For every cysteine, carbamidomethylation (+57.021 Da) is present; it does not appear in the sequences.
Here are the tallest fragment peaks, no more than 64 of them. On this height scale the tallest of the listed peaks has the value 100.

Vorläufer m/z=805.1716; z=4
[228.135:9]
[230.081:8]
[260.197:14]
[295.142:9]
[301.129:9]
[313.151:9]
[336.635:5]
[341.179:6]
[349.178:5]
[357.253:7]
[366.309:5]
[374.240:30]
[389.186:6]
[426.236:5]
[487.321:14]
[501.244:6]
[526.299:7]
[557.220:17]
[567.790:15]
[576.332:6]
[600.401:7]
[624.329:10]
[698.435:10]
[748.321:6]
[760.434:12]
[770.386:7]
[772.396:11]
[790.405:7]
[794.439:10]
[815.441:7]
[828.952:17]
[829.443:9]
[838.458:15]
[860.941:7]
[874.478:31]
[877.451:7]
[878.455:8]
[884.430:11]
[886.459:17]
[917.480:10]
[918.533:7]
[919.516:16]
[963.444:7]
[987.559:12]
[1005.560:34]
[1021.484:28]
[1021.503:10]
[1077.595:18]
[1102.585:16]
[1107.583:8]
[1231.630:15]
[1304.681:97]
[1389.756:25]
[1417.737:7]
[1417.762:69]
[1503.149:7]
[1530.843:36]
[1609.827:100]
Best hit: HYLDQLNHILGILGSPSQEDLNCIINIK - firm
Mods: only the fixed ones | Calculated mass: 3216.6601 Da | Mass error: -0.9 ppm | Share of listed intensity explained: 60% | Cleavages seen: 20 of 27 | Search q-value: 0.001 | Organism: Danio rerio | Measured neutral mass: 3216.657 Da | Order not shown by the fragments: H1-Y2, L3-L6, P16-Q18, I27-K28
Peak identities: 228.135 -> int. LN; 260.197 -> y2; 295.142 -> int. PSQ-H2O; 301.129 -> b2; 313.151 -> int. PSQ; 374.240 -> y3; 487.321 -> y4; 557.220 -> int. PSQED; 567.790 -> b9^2; 600.401 -> y5; 624.329 -> b10^2; 760.434 -> y6; 770.386 -> b6; 772.396 -> y13^2; 794.439 -> b14^2; 828.952 -> b15-H2O^2; 829.443 -> b15-NH3^2; 874.478 -> y7; 884.430 -> b7; 987.559 -> y8; 1021.484 -> b8; 1102.585 -> y9; 1231.630 -> y10; 1304.681 -> b11; 1389.756 -> a12; 1417.762 -> b12; 1530.843 -> b13

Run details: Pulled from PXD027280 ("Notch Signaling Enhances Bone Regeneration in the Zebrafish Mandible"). The sample was obtained from Danio rerio. Digestion of the proteins employed trypsin. Recorded on Q Exactive HF. Fragment peaks have been charge-reduced to 1+ wherever their charge could be determined.